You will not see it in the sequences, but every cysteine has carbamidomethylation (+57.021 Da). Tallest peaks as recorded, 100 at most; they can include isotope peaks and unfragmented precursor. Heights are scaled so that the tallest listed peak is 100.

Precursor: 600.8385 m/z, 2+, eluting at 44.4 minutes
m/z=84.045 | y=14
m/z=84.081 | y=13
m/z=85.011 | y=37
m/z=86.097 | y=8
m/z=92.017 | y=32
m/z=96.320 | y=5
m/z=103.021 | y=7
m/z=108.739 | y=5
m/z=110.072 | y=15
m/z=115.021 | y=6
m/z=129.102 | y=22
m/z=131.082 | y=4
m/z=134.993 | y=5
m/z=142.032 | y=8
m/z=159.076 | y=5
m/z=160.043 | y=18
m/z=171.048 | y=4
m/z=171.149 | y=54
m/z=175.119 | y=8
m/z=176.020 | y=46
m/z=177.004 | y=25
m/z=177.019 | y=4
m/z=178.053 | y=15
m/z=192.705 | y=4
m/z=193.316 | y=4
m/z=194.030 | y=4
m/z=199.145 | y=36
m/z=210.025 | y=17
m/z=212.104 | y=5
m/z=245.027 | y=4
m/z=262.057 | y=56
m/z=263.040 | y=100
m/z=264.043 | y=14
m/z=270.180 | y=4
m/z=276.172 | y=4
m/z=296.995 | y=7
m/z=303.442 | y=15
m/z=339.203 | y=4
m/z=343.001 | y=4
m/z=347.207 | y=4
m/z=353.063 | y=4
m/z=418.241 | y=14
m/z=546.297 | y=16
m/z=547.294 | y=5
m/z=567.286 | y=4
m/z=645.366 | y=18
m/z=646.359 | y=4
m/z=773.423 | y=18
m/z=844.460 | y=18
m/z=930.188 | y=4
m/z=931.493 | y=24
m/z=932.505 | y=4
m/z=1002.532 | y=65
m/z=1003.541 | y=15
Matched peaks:
175.119 → y1 +R
276.172 → y2 +T
347.207 → y3 +A
418.241 → y4 +A
546.297 → y5 +Q
645.366 → y6 +V
773.423 → y7 +Q
844.460 → y8 +A
931.493 → y9 +S
1002.532 → y10 +A
199.145 → b2 +VV
270.180 → b3 +A
339.203 → b4-H2O
171.149 → a2
84.045 → imm. Q-NH3
1003.541 → y10 iso1
Match: VVASAQVQAATR
Estimated confidence: 99%
Alternative assignments: none
Modifications: none; Precursor error: +0.2 ppm; Matched intensity: 37%; Cleavages seen: 10 of 11; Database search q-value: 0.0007; Source protein: Uncharacterized protein, isoform B (Dvir\GJ10348, A0A0Q9W0Y6); Location: 1063-1074; Organism: Drosophila virilis; Residues the ladder does not order: none

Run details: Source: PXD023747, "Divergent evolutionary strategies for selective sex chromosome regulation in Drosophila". Taxonomy: Drosophila virilis. Sample details: treatment: FLAG pull-down of MSL2vir-FLAG; extract: anti-FLAG affinity purification, on-bead tryptic digest. The protease used was trypsin. Instrument: Q Exactive HF (fragmentation by HCD).